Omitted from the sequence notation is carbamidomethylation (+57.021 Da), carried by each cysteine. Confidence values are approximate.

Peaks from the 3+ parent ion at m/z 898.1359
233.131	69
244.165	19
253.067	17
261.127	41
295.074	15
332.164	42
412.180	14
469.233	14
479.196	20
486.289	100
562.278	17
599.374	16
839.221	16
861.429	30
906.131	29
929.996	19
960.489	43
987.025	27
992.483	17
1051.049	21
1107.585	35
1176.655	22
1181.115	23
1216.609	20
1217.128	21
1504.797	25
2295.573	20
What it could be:
1. M(ox)LAM(ox)LQNAGLITLDSKVEAVDATQK [90%]
Modifications: oxidation on M1 and oxidation on M4; Chemical formula: C114H198N30O40S2; Intensity explained: 58%; Backbone bonds with an ion: 10 of 24; Protein match: Lipoprotein (BATR1942_14285, A0ABN3ZES5); Residues: 143-167; Precursor neutral mass: 2691.386 Da; Residues whose order the peaks leave open: M1-L2, A8-I11, T12-K16, E18-V20, D21-K25
Identified fragments: 233.131 a(2); 261.127 b(2); 332.164 b(3); 479.196 b(4); 562.278 y(5); 861.429 y(8); 929.996 y(18)(2+); 960.489 y(9); 987.025 y(19)(2+); 1051.049 y(20)(2+); 1107.585 y(21)(2+); 1181.115 y(22)(2+); 1216.609 y(23)(2+); 1504.797 y(14)

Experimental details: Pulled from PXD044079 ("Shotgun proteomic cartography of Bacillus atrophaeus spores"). The sample analysed here came from Bacillus atrophaeus ATCC 9372. Experimental condition: strain: ATCC 9372; material: spores; extract: SDS-PAGE single band, trypsin digest. Proteolysis was carried out with trypsin. Instrument for these spectra: Q Exactive HF.